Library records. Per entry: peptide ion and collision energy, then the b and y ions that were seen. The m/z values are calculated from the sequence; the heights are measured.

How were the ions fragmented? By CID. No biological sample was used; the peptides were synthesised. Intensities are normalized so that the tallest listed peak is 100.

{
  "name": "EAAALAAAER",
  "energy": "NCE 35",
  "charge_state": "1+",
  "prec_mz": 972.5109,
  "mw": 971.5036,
  "mz": [446.24, 517.27, 527.28, 598.32, 630.36, 669.36, 701.39, 772.43, 798.40, 843.47],
  "int": [2, 10, 15, 15, 5, 4, 20, 10, 13, 100],
  "assignment": ["y4", "y5", "b6", "b7", "y6", "b8", "y7", "y8", "b9", "y9"]
}

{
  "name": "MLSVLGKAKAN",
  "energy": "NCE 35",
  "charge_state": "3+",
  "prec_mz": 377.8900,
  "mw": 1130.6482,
  "mz": [245.13, 351.22, 400.74, 444.27, 500.30, 500.81],
  "int": [8, 2, 2, 100, 2, 95],
  "assignment": ["b2", "y7²⁺", "b8²⁺", "y9²⁺", "b10²⁺", "y10²⁺"]
}

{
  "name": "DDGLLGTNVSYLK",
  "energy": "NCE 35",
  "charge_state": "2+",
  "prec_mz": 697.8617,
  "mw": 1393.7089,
  "mz": [231.06, 260.20, 288.08, 401.17, 423.26, 497.78, 510.29, 514.25, 554.32, 571.27, 582.83, 609.36, 640.35, 672.32, 723.40, 786.36, 824.45, 881.47, 885.43, 972.46, 994.56, 1107.64, 1135.53, 1248.61],
  "int": [2, 3, 16, 27, 9, 2, 13, 36, 2, 7, 8, 7, 1, 4, 11, 2, 13, 100, 9, 8, 66, 2, 3, 9],
  "assignment": ["b2", "y2", "b3", "b4", "y3", "y9²⁺", "y4", "b5", "y10²⁺", "b6", "y11²⁺", "y5", "y12²⁺", "b7", "y6", "b8", "y7", "y8", "b9", "b10", "y9", "y10", "b11", "b12"]
}

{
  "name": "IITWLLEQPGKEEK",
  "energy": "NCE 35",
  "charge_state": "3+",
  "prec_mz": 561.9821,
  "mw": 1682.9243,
  "mz": [227.18, 276.16, 529.28, 585.82, 678.86, 687.37, 729.39, 785.93],
  "int": [5, 1, 4, 3, 4, 1, 100, 5],
  "assignment": ["b2", "y2", "y9²⁺", "y10²⁺", "y11²⁺", "y6", "y12²⁺", "y13²⁺"]
}

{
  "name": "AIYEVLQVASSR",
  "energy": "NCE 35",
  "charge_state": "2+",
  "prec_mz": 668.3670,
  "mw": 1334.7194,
  "mz": [262.15, 348.19, 349.18, 420.22, 477.23, 519.29, 576.30, 647.35, 689.39, 760.43, 817.45, 859.50, 916.51, 987.55, 988.54, 1074.58, 1151.61],
  "int": [11, 3, 92, 41, 9, 26, 56, 36, 21, 35, 16, 16, 34, 100, 66, 12, 7],
  "assignment": ["y2", "b3", "y3", "y4", "b4", "y5", "b5", "y6", "b6", "y7", "b7", "y8", "b8", "b9", "y9", "b10", "y10"]
}

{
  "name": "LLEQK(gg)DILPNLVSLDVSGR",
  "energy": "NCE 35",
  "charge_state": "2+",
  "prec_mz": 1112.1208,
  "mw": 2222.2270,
  "mz": [418.24, 533.27, 646.35, 726.41, 733.38, 832.45, 841.44, 934.52, 945.54, 954.53, 999.04, 1055.58, 1059.58, 1067.61, 1156.63, 1269.72, 1382.80, 1391.79, 1490.86, 1497.83, 1577.89, 1690.97, 1739.96, 1806.00, 1905.07],
  "int": [5, 5, 2, 4, 22, 8, 8, 1, 3, 11, 1, 7, 3, 38, 100, 31, 9, 3, 10, 12, 1, 3, 2, 2, 2],
  "assignment": ["y4", "y5", "y6", "b5", "y7", "y8", "b6", "y16²⁺", "y9", "b7", "y17²⁺", "y18²⁺", "y10", "b8", "y11", "y12", "y13", "b11", "b12", "y14", "b13", "b14", "y15", "b15", "b16"]
}

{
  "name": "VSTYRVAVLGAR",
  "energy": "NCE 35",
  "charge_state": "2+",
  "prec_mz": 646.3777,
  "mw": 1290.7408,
  "mz": [187.11, 246.16, 288.16, 303.18, 343.22, 353.70, 389.22, 416.26, 421.27, 438.75, 451.22, 495.29, 502.80, 515.33, 523.80, 553.33, 559.32, 586.37, 596.84, 607.32, 685.44, 706.39, 777.43, 841.54, 876.49, 989.58, 1004.60, 1046.60, 1105.65, 1117.64],
  "int": [1, 3, 3, 26, 4, 2, 4, 36, 6, 4, 4, 4, 32, 36, 5, 19, 4, 85, 12, 39, 100, 9, 26, 3, 55, 58, 3, 23, 1, 71],
  "assignment": ["b2", "y2", "b3", "y3", "y7²⁺", "b6²⁺", "b7²⁺", "y4", "y8²⁺", "b8²⁺", "b4", "b9²⁺", "y9²⁺", "y5", "b10²⁺", "y10²⁺", "b11²⁺", "y6", "y11²⁺", "b5", "y7", "b6", "b7", "y8", "b8", "b9", "y9", "b10", "y10", "b11"]
}

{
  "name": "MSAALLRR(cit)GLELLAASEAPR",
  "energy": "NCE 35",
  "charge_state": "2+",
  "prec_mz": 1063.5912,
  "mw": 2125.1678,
  "mz": [343.21, 472.25, 474.24, 559.28, 587.32, 600.33, 613.84, 630.32, 692.38, 701.36, 713.42, 814.44, 883.52, 892.49, 900.51, 919.04, 927.53, 957.53, 1056.57, 1169.65, 1199.66, 1226.67, 1312.74, 1383.76, 1425.82, 1567.90, 1783.97, 1855.01],
  "int": [10, 1, 1, 6, 4, 1, 1, 5, 22, 15, 2, 5, 4, 1, 4, 2, 27, 1, 100, 2, 10, 41, 1, 10, 3, 2, 8, 2],
  "assignment": ["y3", "y4", "b5", "y5", "b6", "b11²⁺", "y12²⁺", "y6", "y13²⁺", "y7", "b13²⁺", "y8", "y16²⁺", "b17²⁺", "b8", "y17²⁺", "y9", "b9", "y10", "y11", "b11", "y12", "b12", "y13", "b13", "b15", "b17", "b18"]
}

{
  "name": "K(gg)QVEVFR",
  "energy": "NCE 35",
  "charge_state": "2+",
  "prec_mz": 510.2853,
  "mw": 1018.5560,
  "mz": [175.12, 322.19, 325.19, 371.20, 389.22, 421.26, 423.23, 470.27, 550.30, 599.31, 649.37, 698.38, 777.43, 845.45],
  "int": [9, 36, 1, 28, 2, 28, 3, 29, 49, 12, 100, 15, 13, 10],
  "assignment": ["y1", "y2", "y5²⁺", "b2", "y6²⁺", "y3", "b6²⁺", "b3", "y4", "b4", "y5", "b5", "y6", "b6"]
}

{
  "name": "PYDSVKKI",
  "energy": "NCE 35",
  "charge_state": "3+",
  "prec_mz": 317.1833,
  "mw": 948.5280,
  "mz": [132.10, 260.20, 261.12, 287.70, 345.21, 376.15, 388.29, 409.72, 426.74, 463.18, 574.39],
  "int": [2, 6, 6, 62, 11, 30, 15, 26, 100, 6, 4],
  "assignment": ["y1", "y2", "b2", "y5²⁺", "y6²⁺", "b3", "y3", "b7²⁺", "y7²⁺", "b4", "y5"]
}

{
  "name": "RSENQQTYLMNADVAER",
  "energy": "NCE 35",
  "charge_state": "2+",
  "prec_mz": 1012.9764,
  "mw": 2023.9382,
  "mz": [304.16, 373.18, 375.20, 474.27, 487.23, 504.23, 589.29, 591.28, 615.28, 626.29, 660.33, 683.31, 743.34, 769.87, 774.37, 826.89, 844.39, 861.40, 891.41, 905.41, 1120.54, 1181.56, 1251.58, 1282.61, 1365.62, 1410.67, 1436.66, 1538.73, 1551.69, 1650.75, 1652.77, 1721.79, 1781.81, 1850.83, 1868.84],
  "int": [1, 5, 2, 80, 8, 1, 4, 4, 5, 4, 2, 1, 11, 3, 8, 5, 12, 2, 2, 15, 17, 9, 12, 8, 4, 3, 3, 3, 100, 10, 17, 3, 2, 22, 4],
  "assignment": ["y2", "b3", "y3", "y4", "b4", "b8²⁺", "y5", "y10²⁺", "b5", "b10²⁺", "y6", "b11²⁺", "b6", "y13²⁺", "y7", "y14²⁺", "b7", "b15²⁺", "y15²⁺", "y8", "b9", "y10", "b10", "y11", "b11", "y12", "b12", "y13", "b13", "b14", "y14", "b15", "y15", "b16", "y16"]
}

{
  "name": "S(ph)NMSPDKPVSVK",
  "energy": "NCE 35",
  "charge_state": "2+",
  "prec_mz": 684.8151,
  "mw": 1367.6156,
  "mz": [246.18, 282.05, 329.22, 333.21, 386.73, 413.09, 432.28, 435.26, 478.77, 500.12, 529.33, 544.29, 562.23, 597.17, 601.32, 657.43, 712.20, 772.46, 840.30, 869.51, 937.35, 956.54, 1036.42, 1087.58, 1123.45, 1222.52],
  "int": [4, 16, 1, 14, 24, 14, 3, 11, 57, 20, 40, 41, 4, 10, 69, 80, 10, 6, 6, 100, 1, 98, 4, 4, 3, 13],
  "assignment": ["y2", "b2", "y6²⁺", "y3", "y7²⁺", "b3", "y4", "y8²⁺", "y9²⁺", "b4", "y5", "y10²⁺", "b10²⁺", "b5", "y11²⁺", "y6", "b6", "y7", "b7", "y8", "b8", "y9", "b9", "y10", "b10", "b11"]
}

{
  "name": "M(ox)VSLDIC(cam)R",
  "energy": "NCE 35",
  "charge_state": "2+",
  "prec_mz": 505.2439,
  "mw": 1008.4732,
  "mz": [175.12, 247.11, 334.14, 335.15, 338.68, 382.19, 431.73, 447.23, 448.23, 562.25, 563.26, 675.34, 676.34, 763.38, 835.37, 862.45],
  "int": [4, 28, 12, 17, 2, 4, 2, 8, 22, 8, 29, 4, 24, 100, 3, 4],
  "assignment": ["y1", "b2", "b3", "y2", "y5²⁺", "y6²⁺", "y7²⁺", "b4", "y3", "b5", "y4", "b6", "y5", "y6", "b7", "y7"]
}